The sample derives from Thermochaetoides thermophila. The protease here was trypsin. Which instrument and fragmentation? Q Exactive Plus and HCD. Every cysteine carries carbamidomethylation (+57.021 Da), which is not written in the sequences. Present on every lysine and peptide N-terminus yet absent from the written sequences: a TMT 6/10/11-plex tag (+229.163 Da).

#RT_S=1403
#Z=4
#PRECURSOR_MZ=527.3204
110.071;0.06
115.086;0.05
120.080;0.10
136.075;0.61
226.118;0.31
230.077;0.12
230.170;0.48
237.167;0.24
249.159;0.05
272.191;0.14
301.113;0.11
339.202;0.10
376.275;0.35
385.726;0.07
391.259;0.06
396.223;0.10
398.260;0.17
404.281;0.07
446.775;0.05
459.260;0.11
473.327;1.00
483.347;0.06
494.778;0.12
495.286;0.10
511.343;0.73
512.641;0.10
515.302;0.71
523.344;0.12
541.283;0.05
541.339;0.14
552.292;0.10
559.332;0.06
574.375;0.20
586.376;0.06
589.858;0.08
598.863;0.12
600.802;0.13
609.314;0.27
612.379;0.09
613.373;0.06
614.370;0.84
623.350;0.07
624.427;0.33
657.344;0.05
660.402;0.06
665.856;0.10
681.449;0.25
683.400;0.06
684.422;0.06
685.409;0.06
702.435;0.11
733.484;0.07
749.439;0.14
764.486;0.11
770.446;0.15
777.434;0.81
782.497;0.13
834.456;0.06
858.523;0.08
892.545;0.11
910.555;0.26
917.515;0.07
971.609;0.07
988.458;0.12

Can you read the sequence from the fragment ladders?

Given a precursor m/z of 527.3204 and a charge of 4+, the neutral mass equals 2105.252 Da.

Stepping through the y ions from the C-terminus, beginning from water plus a proton (19.018):
y1 376.275: +357.257 = K(+229.16)
y2 473.327: +97.052 = P
y3 574.375: +101.048 = T
y4 702.435: +128.060 = Q
y? 858.523: +156.088 = a gap consistent with R, or G + V
y? 971.609: +113.086 = L/I
Final y -> MH+: 1134.65 = a gap of unknown composition

b ions in order from the N-terminus, measured from a proton (1.007):
b2 398.260: +397.253 = a gap consistent with A + P, after taking off the terminal +229.16
b3 511.343: +113.083 = L/I
b4 624.427: +113.084 = L/I
b5 681.449: +57.022 = G
b6 782.497: +101.048 = T
b7 910.555: +128.058 = Q

Across the two ladders, b 910.555 to the complement of y 971.609: 225.10 = a gap consistent with P + Q

That gives (397.253 Da)LLGTQ(225.10 Da)L(156.088 Da)QTPK; these steps do not settle the rest. I and L are not distinguished.

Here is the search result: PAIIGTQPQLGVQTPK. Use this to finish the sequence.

397.253 = [TMT6plex]-PA (calculated 397.253)
225.10 = PQ (calculated 225.111)
156.088 = GV (calculated 156.090)
Whole peptide: calculated 2105.261 Da, measured 2105.252.

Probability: 0.99
Identified fragments: 376.275 y(1), 473.327 y(2), 237.167 y(2)++, 574.375 y(3), 702.435 y(4), 858.523 y(6), 971.609 y(7), 598.863 y(9)++, 398.260 b(2), 511.343 b(3), 624.427 b(4), 681.449 b(5), 782.497 b(6), 910.555 b(7), 684.422 y(4)-H2O, 685.409 y(4)-NH3, 589.858 y(9)-H2O++, 764.486 b(6)-H2O, 892.545 b(7)-H2O, 483.347 a(3), 339.202 internal PQL, 396.223 internal PQLG, 623.350 internal PQLGVQ, 230.170 cleaved tag